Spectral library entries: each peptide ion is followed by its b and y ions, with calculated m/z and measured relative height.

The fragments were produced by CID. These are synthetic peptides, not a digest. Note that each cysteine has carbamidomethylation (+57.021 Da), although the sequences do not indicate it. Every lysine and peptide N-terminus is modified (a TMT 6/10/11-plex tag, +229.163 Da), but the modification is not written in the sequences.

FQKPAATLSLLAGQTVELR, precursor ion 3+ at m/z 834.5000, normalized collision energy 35
288.203(9)(y2) 377.239(5)(b1) 417.246(6)(y3) 431.781(13)(b3^2) 480.308(1)(b4^2)
505.297(6)(b2) 516.314(24)(y4) 550.327(2)(y10^2) 551.345(20)(b6^2) 593.843(3)(y11^2)
601.869(50)(b7^2) 617.362(8)(y5) 650.385(3)(y12^2) 658.411(52)(b8^2) 700.909(6)(y13^2)
701.927(91)(b9^2) 736.428(1)(y14^2) 745.420(19)(y6) 758.469(100)(b10^2) 771.946(6)(y15^2)
802.442(82)(y7) 815.011(71)(b11^2) 850.529(70)(b12^2) 862.555(8)(b3) 873.479(58)(y8)
879.040(18)(b13^2) 943.069(5)(b14^2) 959.608(1)(b4) 986.563(39)(y9) 993.593(12)(b15^2)
999.101(4)(y17^2) 1030.645(3)(b5) 1043.127(8)(b16^2) 1063.131(4)(y18^2) 1099.647(16)(y10)
1101.682(5)(b6) 1107.649(27)(b17^2) 1164.191(16)(b18^2) 1186.679(26)(y11) 1299.763(6)(y12)
1315.814(2)(b8) 1400.811(7)(y13) 1402.846(3)(b9) 1471.848(3)(y14) 1629.014(1)(b11)
1639.938(5)(y16)

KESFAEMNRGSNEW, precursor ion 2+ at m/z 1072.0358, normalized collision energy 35
561.735(1)(y9^2) 587.428(18)(b1) 641.349(3)(b7^2) 698.371(7)(b8^2) 714.304(1)(y12^2)
716.471(23)(b2) 748.337(5)(y6) 776.421(22)(b9^2) 803.503(6)(b3) 804.932(5)(b10^2)
848.448(5)(b11^2) 862.380(6)(y7) 905.470(33)(b12^2) 950.571(12)(b4) 969.991(100)(b13^2)
993.421(66)(y8) 1021.608(15)(b5) 1122.463(11)(y9) 1150.651(33)(b6) 1193.500(10)(y10)
1281.691(8)(b7) 1340.569(7)(y11) 1395.734(8)(b8) 1427.601(28)(y12) 1556.643(15)(y13)

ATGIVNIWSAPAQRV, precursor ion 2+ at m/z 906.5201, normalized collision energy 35
274.187(2)(y2) 301.207(17)(b1) 402.255(17)(b2) 457.746(2)(y8^2) 459.276(45)(b3)
473.283(2)(y4) 570.336(55)(y5) 571.309(14)(y10^2) 572.361(69)(b4) 641.373(26)(y6)
671.429(50)(b5) 728.405(49)(y7) 785.472(100)(b6) 847.981(67)(b14^2) 898.556(22)(b7)
914.484(58)(y8) 1027.568(28)(y9) 1084.635(36)(b8) 1141.611(85)(y10) 1171.667(30)(b9)
1240.680(72)(y11) 1242.704(32)(b10) 1353.764(11)(y12) 1410.785(33)(y13) 1511.833(40)(y14)
1538.853(4)(b13)

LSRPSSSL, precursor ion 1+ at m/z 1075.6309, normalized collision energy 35
343.254(23)(b1) 430.286(22)(b2) 490.251(13)(y5) 586.387(100)(b3) 646.352(10)(y6)
683.440(1)(b4) 733.384(16)(y7) 770.472(8)(b5) 857.504(14)(b6) 944.536(57)(b7)

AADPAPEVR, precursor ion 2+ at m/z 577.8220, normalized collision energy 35
175.119(1)(y1) 274.187(5)(y2) 301.207(2)(b1) 372.244(2)(b2) 487.271(96)(b3)
500.283(2)(y4) 655.361(5)(b5) 668.373(100)(y6) 854.437(1)(y8) 881.457(6)(b7)
980.525(3)(b8)